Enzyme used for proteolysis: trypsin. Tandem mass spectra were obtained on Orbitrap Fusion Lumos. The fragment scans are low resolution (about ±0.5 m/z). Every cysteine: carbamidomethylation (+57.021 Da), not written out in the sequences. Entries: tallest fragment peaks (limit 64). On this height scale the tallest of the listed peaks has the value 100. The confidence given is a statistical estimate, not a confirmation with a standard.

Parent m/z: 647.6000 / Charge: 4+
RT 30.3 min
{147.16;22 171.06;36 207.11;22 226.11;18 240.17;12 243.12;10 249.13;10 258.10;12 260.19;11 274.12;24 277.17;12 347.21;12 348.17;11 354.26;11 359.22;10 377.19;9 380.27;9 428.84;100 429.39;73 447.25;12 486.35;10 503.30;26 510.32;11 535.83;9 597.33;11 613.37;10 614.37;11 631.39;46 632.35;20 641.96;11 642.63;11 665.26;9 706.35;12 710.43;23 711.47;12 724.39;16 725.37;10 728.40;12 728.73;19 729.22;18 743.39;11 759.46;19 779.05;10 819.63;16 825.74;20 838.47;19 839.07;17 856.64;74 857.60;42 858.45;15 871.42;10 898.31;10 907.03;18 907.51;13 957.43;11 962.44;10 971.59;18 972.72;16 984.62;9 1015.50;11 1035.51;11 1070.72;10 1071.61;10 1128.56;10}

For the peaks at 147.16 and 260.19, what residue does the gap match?
Delta = 113.03; match: leucine or isoleucine (L/I) (residue mass 113.08).

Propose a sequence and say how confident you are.
LGSFLEQHSELFEVDPKKGVSLK, 99%

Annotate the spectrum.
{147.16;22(y1) 171.06;36(b2) 207.11;22(?) 226.11;18(?) 240.17;12(b3-H2O) 243.12;10(y2-NH3) 249.13;10(?) 258.10;12(b3) 260.19;11(y2) 274.12;24(?) 277.17;12(?) 347.21;12(y3) 348.17;11(?) 354.26;11(?) 359.22;10(?) 377.19;9(a4) 380.27;9(y7 2+) 428.84;100(y8 2+) 429.39;73(?) 447.25;12(?) 486.35;10(y9 2+ or y5-NH3) 503.30;26(y5) 510.32;11(?) 535.83;9(y10 2+) 597.33;11(?) 613.37;10(y6-H2O) 614.37;11(y6-NH3) 631.39;46(y6) 632.35;20(y6 isotope) 641.96;11(?) 642.63;11(?) 665.26;9(?) 706.35;12(?) 710.43;23(?) 711.47;12(?) 724.39;16(?) 725.37;10(?) 728.40;12(?) 728.73;19(?) 729.22;18(?) 743.39;11(?) 759.46;19(y7) 779.05;10(?) 819.63;16(?) 825.74;20(?) 838.47;19(y15 2+ or y8-H2O) 839.07;17(?) 856.64;74(y8) 857.60;42(y8 isotope) 858.45;15(?) 871.42;10(?) 898.31;10(?) 907.03;18(y16 2+) 907.51;13(?) 957.43;11(?) 962.44;10(?) 971.59;18(y9) 972.72;16(?) 984.62;9(?) 1015.50;11(?) 1035.51;11(y18 2+) 1070.72;10(y10) 1071.61;10(b19 2+) 1128.56;10(b10)}

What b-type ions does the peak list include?
b2, b3, b10 and b19.

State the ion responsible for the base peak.
Identity of m/z 428.84: y8 2+ - the last 8 residues (PKKGVSLK), charge 2+.